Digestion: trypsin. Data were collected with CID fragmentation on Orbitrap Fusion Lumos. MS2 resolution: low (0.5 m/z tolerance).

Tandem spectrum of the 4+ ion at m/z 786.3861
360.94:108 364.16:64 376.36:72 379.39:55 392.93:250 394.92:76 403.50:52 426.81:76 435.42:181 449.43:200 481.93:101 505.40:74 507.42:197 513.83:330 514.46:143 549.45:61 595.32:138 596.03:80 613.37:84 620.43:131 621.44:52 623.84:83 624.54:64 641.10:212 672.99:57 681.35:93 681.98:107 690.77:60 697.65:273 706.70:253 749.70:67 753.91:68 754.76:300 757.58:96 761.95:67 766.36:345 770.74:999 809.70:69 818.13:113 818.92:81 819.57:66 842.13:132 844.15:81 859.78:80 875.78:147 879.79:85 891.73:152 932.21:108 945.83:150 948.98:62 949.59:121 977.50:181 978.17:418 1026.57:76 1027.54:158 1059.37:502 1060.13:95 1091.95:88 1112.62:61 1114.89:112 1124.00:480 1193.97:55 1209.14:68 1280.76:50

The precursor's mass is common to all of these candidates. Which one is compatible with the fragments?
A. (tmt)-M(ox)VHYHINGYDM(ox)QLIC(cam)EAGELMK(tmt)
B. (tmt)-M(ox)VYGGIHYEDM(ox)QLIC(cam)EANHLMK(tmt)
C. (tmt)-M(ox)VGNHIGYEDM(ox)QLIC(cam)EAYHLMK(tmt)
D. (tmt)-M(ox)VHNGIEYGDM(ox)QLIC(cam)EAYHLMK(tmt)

D; (tmt)-M(ox)VHNGIEYGDM(ox)QLIC(cam)EAYHLMK(tmt).

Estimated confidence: confident
Explained peaks: 364.16: b4^2, 376.36: y1, 379.39: y4^2, 392.93: b5^2, 449.43: b6^2, 507.42: y2, 513.83: b7^2, 595.32: b3-H2O or b8^2, 613.37: b3, 620.43: y3, 621.44: y3+i, 623.84: b9^2, 641.10: y8^2, 681.35: b10^2, 697.65: y9^2, 706.70: y15^3, 749.70: y16^3, 753.91: y10^2, 754.76: b11^2, 757.58: y4, 766.36: b5-H2O, 818.13: y11^2, 844.15: y19^3, 875.78: b13^2, 891.73: y12^2, 932.21: b14^2, 948.98: y13^2, 977.50: y14^2, 1026.57: b7, 1059.37: y15^2, 1124.00: y16^2, 1280.76: y8